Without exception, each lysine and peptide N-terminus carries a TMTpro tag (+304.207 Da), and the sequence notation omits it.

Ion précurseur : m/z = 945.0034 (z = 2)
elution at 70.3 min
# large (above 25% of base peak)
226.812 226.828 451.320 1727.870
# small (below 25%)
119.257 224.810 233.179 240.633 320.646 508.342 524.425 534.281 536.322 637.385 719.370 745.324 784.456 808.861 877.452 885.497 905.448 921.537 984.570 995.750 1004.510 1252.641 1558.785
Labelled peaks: 451.320 -> y1 +K; 508.342 -> y2 +G; 637.385 -> y3 +E; 784.456 -> y4 +F; 885.497 -> y5 +T; 984.570 -> y6 +V; 534.281 -> b2 +ND; 719.370 -> b4 +AN; 905.448 -> b5 +W; 1004.510 -> b6 +V; 1252.641 -> b8 +TF; 877.452 -> a5
Proposed peptide: NDANWVTFEGK
Match confidence: 99%
Chemical formula: C73[13C]14H131N17[15N]4O25; Theoretical neutral mass: 1887.9976 Da; Share of listed intensity explained: 39%; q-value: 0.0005; Protein match: Uncharacterized protein (Bd2035, Q6MLH5); Taxon: Bdellovibrio bacteriovorus; Stretches of unproven order: N1-D2, A3-N4

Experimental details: Organism: Bdellovibrio bacteriovorus HD100. Sample conditions: strain: HD100 and K-12 MG1655; material: cell pellet; genotype: wild type; medium: Ca/HEPES buffer. Cleaved with trypsin. The measurements were made on Orbitrap Fusion Lumos.